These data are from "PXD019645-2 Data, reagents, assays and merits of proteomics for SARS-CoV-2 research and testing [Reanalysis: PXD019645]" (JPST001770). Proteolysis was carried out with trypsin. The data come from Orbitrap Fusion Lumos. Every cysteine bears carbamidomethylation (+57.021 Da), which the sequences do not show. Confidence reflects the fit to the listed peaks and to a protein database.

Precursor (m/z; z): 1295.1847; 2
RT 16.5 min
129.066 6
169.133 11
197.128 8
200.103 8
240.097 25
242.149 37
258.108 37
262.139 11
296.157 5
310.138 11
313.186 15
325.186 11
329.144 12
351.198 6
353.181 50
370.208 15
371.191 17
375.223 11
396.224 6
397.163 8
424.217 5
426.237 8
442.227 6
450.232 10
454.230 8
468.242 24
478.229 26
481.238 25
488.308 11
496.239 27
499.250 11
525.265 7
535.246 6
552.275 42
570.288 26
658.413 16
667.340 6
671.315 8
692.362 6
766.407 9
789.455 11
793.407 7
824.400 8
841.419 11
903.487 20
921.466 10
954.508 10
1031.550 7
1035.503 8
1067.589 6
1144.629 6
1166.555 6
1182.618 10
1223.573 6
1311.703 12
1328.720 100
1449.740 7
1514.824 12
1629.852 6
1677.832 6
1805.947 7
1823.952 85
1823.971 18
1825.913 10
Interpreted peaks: y2 +DK (262.139); y3 +L (375.223); y4 +L (488.308); y6 +GL (658.413); y7 +M (789.455); y8 +N (903.487); y9 +Q (1031.550); y10 +L (1144.629); y12 +PS (1328.720); y14 +SV (1514.824); y15 +D (1629.852); y17 +PP (1823.952); b2 +EQ (258.108); b3 +L (371.191); b4 +Q (499.250); b5 +A (570.288); b6 +P (667.340); b7 +V (766.407); y12-NH3 (1311.703); y17-H2O (1805.947); b2-H2O (240.097); b3-H2O (353.181); b4-H2O (481.238); b5-H2O (552.275); int PV-CO (169.133); int PV (197.128); int QA (200.103); int QL (242.149); int PPD (310.138); int LQA (313.186); int QLQ (370.208); int QAPV (396.224); int PSLQ (426.237); int PPDSV (496.239); int PSLQNM (671.315)
Match: EQLQAPVPPDSVPSLQNMGLLLDK
Reliability: firm, 99%
Modifications: none | Theoretical neutral mass: 2588.3520 Da | Precursor error: +1.1 ppm | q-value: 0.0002 | Stretches of unproven order: E1-Q2, S11-V12, P13-S14, G19-L20, D23-K24